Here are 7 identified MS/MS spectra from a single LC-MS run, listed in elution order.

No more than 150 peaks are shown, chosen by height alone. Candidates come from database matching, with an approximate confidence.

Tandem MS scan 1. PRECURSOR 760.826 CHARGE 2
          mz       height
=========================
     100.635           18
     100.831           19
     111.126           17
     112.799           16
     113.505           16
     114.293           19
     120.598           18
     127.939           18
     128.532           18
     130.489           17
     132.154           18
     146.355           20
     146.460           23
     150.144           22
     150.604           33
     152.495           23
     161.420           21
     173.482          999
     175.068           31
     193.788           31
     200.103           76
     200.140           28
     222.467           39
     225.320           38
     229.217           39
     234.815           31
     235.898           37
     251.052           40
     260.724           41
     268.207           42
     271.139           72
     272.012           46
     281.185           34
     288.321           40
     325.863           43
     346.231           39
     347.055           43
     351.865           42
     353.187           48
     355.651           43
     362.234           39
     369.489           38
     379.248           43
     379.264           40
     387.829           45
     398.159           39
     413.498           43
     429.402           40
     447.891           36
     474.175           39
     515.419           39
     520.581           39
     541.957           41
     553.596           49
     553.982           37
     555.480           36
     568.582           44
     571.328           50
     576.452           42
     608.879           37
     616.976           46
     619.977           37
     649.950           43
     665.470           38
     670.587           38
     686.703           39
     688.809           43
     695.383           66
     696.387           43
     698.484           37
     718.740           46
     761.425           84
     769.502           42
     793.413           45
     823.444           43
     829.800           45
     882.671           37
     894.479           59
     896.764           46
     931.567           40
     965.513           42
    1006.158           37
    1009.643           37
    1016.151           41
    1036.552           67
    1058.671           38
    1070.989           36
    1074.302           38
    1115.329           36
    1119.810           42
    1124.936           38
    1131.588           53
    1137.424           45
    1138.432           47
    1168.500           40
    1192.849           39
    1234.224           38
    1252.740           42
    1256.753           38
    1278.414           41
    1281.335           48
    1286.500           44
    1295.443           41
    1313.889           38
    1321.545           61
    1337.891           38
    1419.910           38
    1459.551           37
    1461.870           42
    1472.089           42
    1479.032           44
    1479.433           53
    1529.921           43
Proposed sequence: AQALC[+57.0215]EEGGDWER (confidence 0.90)
Bonds covered: 3 of 12 | From protein: 26S proteasome regulatory subunit RPN7 (CHLRE_13g581450v5, A0A2K3D0E5) | Order not fixed by the main ion series: A1-Q2, C5-R13
Peak assignments:
* 200.10 = b2
* 271.14 = b3
* 1321.55 = y11
* 1138.43 = y9 13C
* 1137.42 = y9

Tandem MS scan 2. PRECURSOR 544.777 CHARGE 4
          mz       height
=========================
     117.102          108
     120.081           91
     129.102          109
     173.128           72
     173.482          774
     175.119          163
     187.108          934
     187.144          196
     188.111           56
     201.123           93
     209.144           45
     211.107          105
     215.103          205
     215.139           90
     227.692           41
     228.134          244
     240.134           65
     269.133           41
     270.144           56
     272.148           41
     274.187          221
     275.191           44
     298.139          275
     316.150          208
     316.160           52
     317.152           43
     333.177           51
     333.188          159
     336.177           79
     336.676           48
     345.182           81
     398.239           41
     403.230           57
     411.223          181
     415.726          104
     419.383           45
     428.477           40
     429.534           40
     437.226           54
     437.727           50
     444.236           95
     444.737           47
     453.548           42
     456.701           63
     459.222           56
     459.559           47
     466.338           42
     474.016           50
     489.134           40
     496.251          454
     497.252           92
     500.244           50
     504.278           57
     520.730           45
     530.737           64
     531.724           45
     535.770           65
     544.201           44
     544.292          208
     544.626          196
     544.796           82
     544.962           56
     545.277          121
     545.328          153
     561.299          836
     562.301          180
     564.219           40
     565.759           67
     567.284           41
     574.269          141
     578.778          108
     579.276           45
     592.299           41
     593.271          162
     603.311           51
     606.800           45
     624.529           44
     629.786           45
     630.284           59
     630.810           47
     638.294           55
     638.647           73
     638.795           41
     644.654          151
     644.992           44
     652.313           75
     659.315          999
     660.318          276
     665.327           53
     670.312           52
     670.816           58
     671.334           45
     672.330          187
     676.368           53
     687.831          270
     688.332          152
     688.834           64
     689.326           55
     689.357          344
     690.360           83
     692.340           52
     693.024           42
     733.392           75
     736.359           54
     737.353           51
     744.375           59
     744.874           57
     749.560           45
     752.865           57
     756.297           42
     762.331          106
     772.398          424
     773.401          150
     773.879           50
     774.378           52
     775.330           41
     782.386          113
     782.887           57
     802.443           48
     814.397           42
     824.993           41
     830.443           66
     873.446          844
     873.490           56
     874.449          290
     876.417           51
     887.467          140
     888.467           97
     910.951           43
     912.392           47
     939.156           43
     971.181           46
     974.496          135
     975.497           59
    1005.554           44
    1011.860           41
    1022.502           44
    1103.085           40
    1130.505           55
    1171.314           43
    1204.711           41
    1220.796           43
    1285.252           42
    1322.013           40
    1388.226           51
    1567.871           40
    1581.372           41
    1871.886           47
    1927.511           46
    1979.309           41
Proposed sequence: VQQSGLPHDHGFALQGTEVR (confidence 0.99)
Bonds covered: 14 of 19 | Order not fixed by the main ion series: V1-Q2, S4-G5, P7-H8, D9-G11
Peak assignments:
* 561.30 = y5
* 689.36 = y6
* 687.83 = b13(2+)
* 228.13 = b2
* 274.19 = y2
* 672.33 = y6-NH3
* 562.30 = y5 13C
* 175.12 = y1
* 688.33 = b13(2+) 13C
* 782.39 = y14(2+)
* 578.78 = b11(2+)
* 211.11 = b2-NH3
* 120.08 = imm F
* 690.36 = y6 13C
* 345.18 = y6(2+)
* 336.18 = y6-H2O(2+)
* 652.31 = b12(2+)
* 688.83 = b13(2+) 13C2
* 744.38 = b14(2+)
* 744.87 = b14(2+) 13C
* 403.23 = y3
* 504.28 = y4
* 782.89 = y14(2+) 13C
* 665.33 = y12(2+)
* 774.38 = y14-NH3(2+) 13C
* 500.24 = b5
* 773.88 = y14-NH3(2+)
* 336.68 = y6-H2O(2+) 13C
* 802.44 = y7
* 579.28 = b11(2+) 13C
* 275.19 = y2 13C
* 910.95 = y17(2+)
* 272.15 = y5-H2O(2+)
Looks chimeric with: DVTLYYGTR/2 at m/z 544.27, with b2 215.10, b3 316.15, y3 333.19, y4 496.25, b5 592.30, y5 659.32, y6 772.40, y7 873.45

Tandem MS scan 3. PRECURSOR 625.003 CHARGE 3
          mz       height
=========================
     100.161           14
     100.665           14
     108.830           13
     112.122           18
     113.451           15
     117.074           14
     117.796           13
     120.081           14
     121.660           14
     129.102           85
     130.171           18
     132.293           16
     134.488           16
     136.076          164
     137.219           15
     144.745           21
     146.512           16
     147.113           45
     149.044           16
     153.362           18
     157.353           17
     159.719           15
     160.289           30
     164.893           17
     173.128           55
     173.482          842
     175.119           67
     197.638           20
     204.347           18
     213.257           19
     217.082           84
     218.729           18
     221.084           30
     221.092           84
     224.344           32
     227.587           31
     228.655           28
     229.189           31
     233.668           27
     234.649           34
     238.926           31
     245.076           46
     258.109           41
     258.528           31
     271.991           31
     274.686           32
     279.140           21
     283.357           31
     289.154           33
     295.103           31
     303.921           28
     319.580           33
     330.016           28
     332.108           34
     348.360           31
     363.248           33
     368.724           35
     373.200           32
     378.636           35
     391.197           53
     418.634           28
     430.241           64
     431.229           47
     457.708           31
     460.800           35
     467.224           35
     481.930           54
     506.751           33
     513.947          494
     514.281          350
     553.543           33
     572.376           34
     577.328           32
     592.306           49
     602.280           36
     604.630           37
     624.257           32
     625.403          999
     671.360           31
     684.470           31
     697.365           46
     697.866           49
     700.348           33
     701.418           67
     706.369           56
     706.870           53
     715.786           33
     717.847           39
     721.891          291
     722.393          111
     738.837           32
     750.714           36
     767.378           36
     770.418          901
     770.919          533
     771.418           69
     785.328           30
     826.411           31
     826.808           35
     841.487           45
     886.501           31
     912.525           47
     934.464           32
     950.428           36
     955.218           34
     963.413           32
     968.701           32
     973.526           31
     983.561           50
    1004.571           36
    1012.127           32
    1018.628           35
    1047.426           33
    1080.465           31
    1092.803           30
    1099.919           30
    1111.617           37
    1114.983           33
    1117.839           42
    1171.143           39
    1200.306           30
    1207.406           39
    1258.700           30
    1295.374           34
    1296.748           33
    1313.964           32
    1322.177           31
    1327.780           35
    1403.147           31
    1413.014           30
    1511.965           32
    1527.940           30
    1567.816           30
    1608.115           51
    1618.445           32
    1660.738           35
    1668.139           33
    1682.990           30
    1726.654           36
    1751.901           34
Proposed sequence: YGLPPSFQAAVVRPQDK (confidence 0.99)
Bonds covered: 9 of 16 | From protein: V-type proton ATPase subunit C (CHLRE_06g250250v5, A8HYU2) | Order not fixed by the main ion series: Y1-G2, P5-S6, V11-D16
Peak assignments:
* 770.42 = y14(2+)
* 770.92 = y14(2+) 13C
* 513.95 = y14(3+)
* 514.28 = y14(3+) 13C
* 721.89 = y13(2+)
* 136.08 = imm Y
* 722.39 = y13(2+) 13C
* 129.10 = y1-H2O
* 221.09 = b2
* 771.42 = y14(2+) 13C2
* 983.56 = y9
* 431.23 = b4
* 912.53 = y8
* 147.11 = y1
* 841.49 = y7
* 1111.62 = y10
* 1258.70 = y11
* 120.08 = imm F
Looks chimeric with: STNM[+15.9949]TWYSGQEVVNLK/3 at m/z 624.96, with y5 572.38, y6 701.42, y8 886.50, y9 973.53

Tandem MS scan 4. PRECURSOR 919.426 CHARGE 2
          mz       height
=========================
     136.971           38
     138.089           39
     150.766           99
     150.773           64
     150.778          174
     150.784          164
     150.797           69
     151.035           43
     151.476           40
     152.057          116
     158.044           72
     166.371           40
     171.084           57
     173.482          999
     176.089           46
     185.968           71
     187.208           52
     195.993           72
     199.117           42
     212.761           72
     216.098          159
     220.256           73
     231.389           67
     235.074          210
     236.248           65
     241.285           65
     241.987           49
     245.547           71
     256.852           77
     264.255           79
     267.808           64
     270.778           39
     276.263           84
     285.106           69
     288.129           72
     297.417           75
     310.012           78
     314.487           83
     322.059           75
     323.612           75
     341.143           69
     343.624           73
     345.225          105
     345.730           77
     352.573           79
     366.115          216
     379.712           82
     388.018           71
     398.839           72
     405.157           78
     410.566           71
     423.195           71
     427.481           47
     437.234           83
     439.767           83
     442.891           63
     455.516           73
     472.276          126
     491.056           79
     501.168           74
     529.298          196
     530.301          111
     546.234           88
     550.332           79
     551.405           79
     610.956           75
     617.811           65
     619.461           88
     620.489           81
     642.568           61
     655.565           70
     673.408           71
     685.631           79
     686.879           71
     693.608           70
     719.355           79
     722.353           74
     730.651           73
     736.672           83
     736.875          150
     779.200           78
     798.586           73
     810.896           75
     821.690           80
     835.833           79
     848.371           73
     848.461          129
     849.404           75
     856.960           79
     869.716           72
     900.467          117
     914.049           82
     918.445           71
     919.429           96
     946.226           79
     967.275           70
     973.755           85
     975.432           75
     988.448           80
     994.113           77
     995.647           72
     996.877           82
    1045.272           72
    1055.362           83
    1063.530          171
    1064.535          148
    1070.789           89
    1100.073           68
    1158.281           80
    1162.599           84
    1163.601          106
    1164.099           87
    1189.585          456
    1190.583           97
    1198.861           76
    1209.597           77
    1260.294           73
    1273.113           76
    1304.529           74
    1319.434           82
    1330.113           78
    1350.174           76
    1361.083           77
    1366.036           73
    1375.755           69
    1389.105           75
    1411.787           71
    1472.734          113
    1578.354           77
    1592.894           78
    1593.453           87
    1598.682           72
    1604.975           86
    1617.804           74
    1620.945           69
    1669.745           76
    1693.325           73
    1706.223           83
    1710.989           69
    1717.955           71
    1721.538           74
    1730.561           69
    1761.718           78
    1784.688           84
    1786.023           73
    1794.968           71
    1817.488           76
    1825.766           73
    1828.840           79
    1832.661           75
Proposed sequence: M[+15.9949]SMPSVPEDQFVEAVR (confidence 0.85)
Bonds covered: 5 of 15 | From protein: Branched-chain-amino-acid aminotransferase (CHLRE_05g245900v5, A0A2K3DS60) | Order not fixed by the main ion series: M1-S2, P4-V6, P7-D9, Q10-E13, A14-R16
Peak assignments:
* 1189.59 = y10
* 366.12 = b3
* 235.07 = b2
* 736.88 = y13(2+)
* 848.46 = y7
* 1472.73 = y13
* 345.23 = y3
* 1190.58 = y10 13C
* 919.43 = parent(2+)
Looks chimeric with: NTGC[+57.0215]LQVYELEGPDLK/2 at m/z 918.45, with b2 216.10, y4 472.28, y5 529.30, b5 546.23, y8 900.47, y9 1063.53, y10 1162.60

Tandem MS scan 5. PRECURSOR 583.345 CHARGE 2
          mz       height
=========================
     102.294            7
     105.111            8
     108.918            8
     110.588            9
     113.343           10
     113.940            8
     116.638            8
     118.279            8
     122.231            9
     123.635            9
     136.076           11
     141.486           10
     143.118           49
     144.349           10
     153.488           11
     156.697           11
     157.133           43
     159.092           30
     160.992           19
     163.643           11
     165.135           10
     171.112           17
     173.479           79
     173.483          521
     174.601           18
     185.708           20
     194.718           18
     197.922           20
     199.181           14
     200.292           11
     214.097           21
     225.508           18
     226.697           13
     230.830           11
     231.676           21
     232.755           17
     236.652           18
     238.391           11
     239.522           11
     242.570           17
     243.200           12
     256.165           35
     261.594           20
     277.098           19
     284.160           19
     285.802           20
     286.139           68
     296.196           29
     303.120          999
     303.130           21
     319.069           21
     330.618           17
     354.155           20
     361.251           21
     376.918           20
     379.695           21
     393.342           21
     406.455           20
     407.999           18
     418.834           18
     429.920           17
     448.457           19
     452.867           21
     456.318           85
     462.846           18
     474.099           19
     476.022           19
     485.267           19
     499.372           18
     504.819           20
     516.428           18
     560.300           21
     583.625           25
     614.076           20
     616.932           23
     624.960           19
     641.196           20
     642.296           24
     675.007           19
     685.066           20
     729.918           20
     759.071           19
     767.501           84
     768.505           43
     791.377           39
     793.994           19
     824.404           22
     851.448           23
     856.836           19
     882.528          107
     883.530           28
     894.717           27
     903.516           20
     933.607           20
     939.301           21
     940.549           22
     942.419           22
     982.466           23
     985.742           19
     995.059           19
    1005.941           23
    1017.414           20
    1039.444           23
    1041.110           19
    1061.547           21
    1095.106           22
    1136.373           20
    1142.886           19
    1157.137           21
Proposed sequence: [+42.0106]-AGIDPTLPIVK (confidence 0.90)
Bonds covered: 3 of 10 | From protein: Coatomer subunit zeta (CHLRE_08g371450v5, A0A2K3DH79) | Order not fixed by the main ion series: A1-I3, P5-L7, P8-K11
Peak assignments:
* 882.53 = y8
* 456.32 = y4
* 767.50 = y7
* 768.51 = y7 13C
* 256.17 = a3
* 883.53 = y8 13C
* 284.16 = b3

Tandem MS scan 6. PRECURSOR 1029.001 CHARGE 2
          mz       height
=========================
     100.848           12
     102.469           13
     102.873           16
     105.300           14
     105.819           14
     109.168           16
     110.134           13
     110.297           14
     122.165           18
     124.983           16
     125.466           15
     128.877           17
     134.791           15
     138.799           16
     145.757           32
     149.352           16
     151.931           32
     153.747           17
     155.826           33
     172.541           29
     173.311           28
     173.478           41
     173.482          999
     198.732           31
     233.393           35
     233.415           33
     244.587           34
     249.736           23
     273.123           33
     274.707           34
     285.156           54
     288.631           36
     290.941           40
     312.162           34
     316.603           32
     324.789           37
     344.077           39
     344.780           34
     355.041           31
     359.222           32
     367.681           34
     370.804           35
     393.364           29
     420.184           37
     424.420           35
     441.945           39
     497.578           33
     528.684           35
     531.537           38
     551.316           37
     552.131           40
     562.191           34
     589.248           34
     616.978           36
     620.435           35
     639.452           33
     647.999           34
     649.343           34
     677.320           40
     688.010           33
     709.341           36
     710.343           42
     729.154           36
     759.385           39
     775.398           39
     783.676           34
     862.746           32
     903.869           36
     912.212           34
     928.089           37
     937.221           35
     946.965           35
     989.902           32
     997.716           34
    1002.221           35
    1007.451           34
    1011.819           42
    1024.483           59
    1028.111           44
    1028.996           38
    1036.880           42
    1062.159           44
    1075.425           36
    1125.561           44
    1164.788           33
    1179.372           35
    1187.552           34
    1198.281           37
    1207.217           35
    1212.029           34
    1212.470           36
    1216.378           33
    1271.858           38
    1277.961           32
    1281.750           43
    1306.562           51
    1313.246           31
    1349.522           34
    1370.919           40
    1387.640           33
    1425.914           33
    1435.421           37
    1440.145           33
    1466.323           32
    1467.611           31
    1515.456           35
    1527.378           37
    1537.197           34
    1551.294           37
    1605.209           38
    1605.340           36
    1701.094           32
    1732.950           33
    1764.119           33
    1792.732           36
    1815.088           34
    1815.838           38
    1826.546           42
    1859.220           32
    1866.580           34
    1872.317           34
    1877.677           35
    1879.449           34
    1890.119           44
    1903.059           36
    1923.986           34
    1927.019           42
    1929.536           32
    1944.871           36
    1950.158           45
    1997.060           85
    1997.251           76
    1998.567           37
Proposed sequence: VGQLC[+57.0215]LAQYSLDGQWYR (confidence 0.90)
Bonds covered: 4 of 16 | From protein: Uncharacterized protein (CHLRE_11g477850v5, A0A2K3D8G2) | Order not fixed by the main ion series: V1-Q3, L4-Q8, S10-D12, G13-R17
Peak assignments:
* 1024.48 = y8
* 285.16 = b3
* 1029.00 = parent(2+)
* 709.34 = y5
* 1007.45 = y8-NH3
* 1187.55 = y9
* 1387.64 = b13-H2O

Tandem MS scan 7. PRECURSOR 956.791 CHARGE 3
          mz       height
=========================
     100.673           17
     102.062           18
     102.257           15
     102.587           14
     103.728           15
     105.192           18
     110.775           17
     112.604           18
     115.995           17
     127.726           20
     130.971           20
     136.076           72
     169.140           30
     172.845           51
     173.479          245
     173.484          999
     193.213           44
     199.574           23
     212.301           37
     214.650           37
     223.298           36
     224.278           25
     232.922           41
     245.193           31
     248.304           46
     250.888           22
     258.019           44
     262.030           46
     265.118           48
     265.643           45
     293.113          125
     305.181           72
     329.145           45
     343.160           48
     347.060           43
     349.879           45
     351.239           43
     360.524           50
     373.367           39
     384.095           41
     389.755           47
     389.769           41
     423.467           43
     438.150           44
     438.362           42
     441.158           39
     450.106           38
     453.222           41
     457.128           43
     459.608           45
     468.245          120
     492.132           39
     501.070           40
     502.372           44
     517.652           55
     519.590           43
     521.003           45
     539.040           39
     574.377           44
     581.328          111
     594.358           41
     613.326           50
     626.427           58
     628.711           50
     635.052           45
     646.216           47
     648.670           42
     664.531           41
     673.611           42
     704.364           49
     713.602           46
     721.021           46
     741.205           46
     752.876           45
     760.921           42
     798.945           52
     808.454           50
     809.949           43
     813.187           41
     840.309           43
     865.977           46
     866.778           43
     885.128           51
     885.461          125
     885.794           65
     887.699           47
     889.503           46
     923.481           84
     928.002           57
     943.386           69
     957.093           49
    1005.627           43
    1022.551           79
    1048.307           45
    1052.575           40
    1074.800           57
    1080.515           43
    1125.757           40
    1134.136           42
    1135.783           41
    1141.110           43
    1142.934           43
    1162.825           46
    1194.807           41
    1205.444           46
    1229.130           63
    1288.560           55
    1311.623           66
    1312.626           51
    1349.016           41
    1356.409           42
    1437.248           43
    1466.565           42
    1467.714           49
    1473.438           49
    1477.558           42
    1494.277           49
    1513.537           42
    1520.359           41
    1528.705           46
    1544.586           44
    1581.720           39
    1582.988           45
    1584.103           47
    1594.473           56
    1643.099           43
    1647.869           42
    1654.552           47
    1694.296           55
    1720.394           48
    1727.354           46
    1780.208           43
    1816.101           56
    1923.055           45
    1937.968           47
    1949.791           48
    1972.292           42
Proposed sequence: YEVANQDHSLMLGVEC[+57.0215]VDNILYGTK (confidence 0.90)
Bonds covered: 10 of 24 | Order not fixed by the main ion series: Y1-E2, V3-M11, G13-V14, E15-C16, N19-I20, G23-K25
Peak assignments:
* 293.11 = b2
* 468.25 = y4
* 581.33 = y5
* 923.48 = y8
* 1022.55 = y9
* 305.18 = y3
* 136.08 = imm Y
* 1311.62 = y11
* 1288.56 = b11
* 1312.63 = y11 13C
* 808.45 = y7
* 1467.71 = y13
* 265.12 = a2

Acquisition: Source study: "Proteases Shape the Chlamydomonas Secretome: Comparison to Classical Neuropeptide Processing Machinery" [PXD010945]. organism=Chlamydomonas reinhardtii. Recorded for this sample: material: soluble secretome of mating gametes; extract: SDS-PAGE gel slice, tryptic digest. Protease used: trypsin. The peptide ions were fragmented by HCD; the mass spectrometer was Orbitrap Fusion.